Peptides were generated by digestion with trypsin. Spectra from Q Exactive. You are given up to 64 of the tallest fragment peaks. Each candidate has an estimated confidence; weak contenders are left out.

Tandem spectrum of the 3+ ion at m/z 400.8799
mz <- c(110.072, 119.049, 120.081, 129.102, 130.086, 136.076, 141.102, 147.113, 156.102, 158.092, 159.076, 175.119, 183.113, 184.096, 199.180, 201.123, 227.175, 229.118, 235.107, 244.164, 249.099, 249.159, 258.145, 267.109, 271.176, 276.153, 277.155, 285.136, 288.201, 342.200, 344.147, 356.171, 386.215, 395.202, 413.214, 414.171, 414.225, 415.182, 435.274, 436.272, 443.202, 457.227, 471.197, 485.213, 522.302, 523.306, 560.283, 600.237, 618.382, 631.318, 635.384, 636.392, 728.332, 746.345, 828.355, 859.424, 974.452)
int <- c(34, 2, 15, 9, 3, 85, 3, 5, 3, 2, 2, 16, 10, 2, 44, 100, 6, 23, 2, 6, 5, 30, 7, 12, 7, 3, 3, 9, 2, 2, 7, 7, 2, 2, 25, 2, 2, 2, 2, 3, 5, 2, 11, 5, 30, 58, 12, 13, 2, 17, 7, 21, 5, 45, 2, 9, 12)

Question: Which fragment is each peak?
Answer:
y6 746.35
a2 199.18
imm H 110.07
y3 413.21
y5 631.32
imm F 120.08
y4 560.28
y8 974.45
int. DAFH 471.20
y1-H2O 129.10
y7 859.42
int. AFH 356.17
y2-H2O 258.15
int. DLD 344.15
b2 227.18
y1 147.11
y6-H2O 728.33
int. AFHE 485.21
y1-NH3 130.09
y2 276.15
int. DLDA 415.18
b3 342.20
p-NH3+++ 395.20
int. IDLD 457.23

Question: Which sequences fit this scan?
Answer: LIDLDAFHEK - very high, 99%

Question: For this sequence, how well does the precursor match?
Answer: By calculation the m/z is 400.8802, which means an error of -0.6 ppm.

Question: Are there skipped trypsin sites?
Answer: None were missed.

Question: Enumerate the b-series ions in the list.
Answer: b2 and b3.